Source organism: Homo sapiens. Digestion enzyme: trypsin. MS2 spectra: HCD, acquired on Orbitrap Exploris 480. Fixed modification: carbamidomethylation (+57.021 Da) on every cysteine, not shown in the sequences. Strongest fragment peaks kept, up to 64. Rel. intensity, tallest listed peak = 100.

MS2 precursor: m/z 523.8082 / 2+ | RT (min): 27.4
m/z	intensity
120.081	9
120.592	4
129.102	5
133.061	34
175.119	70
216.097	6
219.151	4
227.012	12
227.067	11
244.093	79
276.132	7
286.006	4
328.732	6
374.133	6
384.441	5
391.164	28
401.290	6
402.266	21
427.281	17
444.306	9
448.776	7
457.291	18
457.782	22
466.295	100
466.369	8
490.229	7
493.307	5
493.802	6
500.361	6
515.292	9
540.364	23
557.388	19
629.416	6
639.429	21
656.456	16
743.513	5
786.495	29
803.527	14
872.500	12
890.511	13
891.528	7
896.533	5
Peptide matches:
1. DQFVIIRR - 99%
Modified residues: none
Theoretical neutral mass: 1045.6033 Da
Error: -1.4 ppm
Matched intensity: 77%
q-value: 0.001
From protein: Histone acetyltransferase KAT6A (KAT6A, Q92794)
Position in protein: 742-749
Protein's organism: Homo sapiens
Peptide ends: one end was not made by the enzyme
Fragment assignments: y1+ = 175.119 | y3+ = 444.306 | y4+ = 557.388 | y5+ = 656.456 | y5++ = 328.732 | y6+ = 803.527 | y6++ = 402.266 | y7++ = 466.295 | b2+ = 244.093 | b3+ = 391.164 | b4+ = 490.229 | b7+ = 872.500 | y3-NH3+ = 427.281 | y4-NH3+ = 540.364 | y5-NH3+ = 639.429 | y6-NH3+ = 786.495 | y7-NH3++ = 457.782 | b2-NH3+ = 227.067 | b3-NH3+ = 374.133 | a2+ = 216.097 | prec-NH3++ = 515.292 | internal QF = 276.132 | F immonium = 120.081